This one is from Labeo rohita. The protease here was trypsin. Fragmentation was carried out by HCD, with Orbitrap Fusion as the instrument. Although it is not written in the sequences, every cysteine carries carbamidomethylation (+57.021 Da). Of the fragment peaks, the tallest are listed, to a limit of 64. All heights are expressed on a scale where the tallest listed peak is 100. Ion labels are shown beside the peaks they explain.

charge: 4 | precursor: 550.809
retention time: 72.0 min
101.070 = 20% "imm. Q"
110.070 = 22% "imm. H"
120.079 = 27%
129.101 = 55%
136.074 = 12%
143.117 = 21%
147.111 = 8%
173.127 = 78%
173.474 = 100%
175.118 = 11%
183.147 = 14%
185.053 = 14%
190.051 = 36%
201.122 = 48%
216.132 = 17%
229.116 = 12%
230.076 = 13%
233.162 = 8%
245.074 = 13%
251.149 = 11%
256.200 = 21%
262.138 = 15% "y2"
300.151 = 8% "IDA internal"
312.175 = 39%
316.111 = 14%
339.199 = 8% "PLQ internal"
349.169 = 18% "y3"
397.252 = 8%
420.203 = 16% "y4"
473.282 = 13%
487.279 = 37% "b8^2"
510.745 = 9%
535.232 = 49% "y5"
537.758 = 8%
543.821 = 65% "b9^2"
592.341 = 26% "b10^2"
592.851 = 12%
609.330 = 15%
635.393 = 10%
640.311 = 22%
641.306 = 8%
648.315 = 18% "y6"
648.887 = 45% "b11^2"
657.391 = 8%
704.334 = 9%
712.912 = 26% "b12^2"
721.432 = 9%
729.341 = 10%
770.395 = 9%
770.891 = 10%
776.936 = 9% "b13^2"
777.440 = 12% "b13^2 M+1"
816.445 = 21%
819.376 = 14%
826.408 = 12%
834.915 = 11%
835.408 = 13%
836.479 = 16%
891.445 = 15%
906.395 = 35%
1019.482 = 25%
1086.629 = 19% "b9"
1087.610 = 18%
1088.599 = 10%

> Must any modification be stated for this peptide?
None.

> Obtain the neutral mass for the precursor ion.
Multiplying (m/z − 1.00728) by 4 gives a neutral mass of 2199.207 Da.

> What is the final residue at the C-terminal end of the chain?
Residue: aspartate (D).

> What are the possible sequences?
LRDPLQLHLPIQQIDASKD
Assignment confidence: 0.99
Alternatives: none in contention

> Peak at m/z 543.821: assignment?
The m/z 543.821 peak is b9^2, meaning the first 9 residues (LRDPLQLHL), charge 2+.

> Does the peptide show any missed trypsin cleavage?
2, namely after R2 and K18.

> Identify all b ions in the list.
b8, b9, b10, b11, b12 and b13.

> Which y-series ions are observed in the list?
y2, y3, y4, y5 and y6.